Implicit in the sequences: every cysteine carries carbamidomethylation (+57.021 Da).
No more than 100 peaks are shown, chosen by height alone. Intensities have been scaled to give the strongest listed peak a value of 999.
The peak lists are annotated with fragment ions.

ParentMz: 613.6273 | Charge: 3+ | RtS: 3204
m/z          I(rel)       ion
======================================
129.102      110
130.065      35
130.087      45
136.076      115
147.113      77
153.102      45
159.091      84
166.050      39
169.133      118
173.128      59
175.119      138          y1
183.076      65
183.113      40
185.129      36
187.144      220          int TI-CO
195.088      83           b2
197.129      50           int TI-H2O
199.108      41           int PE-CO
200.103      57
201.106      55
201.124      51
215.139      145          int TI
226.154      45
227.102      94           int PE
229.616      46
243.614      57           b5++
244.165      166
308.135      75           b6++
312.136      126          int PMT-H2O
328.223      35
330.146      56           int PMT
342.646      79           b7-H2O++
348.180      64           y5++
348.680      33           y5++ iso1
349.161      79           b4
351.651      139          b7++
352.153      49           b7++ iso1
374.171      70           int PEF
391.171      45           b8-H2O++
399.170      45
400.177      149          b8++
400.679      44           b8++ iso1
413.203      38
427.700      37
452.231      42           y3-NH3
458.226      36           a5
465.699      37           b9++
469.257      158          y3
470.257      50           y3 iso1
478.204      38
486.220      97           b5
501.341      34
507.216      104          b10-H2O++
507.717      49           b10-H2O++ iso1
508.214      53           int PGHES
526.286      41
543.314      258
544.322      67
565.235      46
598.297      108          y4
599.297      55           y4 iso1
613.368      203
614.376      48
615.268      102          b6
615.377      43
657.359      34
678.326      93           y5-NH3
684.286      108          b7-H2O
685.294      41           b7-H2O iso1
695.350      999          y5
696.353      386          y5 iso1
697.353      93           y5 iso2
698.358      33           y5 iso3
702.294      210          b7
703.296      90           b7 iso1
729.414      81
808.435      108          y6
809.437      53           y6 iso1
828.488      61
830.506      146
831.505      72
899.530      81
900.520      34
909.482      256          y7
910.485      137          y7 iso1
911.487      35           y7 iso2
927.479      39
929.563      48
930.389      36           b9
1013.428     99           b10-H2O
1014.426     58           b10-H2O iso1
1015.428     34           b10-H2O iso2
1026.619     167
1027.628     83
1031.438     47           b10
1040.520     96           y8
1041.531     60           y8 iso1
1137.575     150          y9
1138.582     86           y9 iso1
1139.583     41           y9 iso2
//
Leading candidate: HGPGHESPMTIPEFFR
How sure: 0.99
Modified residues: none; Elemental formula: C83H119N23O23S; Calculated monoisotopic mass: 1837.8570 Da; Error: +1.7 ppm; Bond coverage: 12 of 15; Protein: Acyl-CoA synthetase bubblegum family member 2 (ACSBG2, A0AC11C767); Location: 44-59; Organism: Ovis aries; Precursor neutral mass: 1837.860 Da; Order not fixed by the main ion series: H1-G2, P3-G4

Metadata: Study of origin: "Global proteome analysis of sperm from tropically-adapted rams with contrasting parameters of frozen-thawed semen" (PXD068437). The sample was sourced from Ovis aries. The digest was prepared with trypsin. The spectra were recorded on Q Exactive Plus.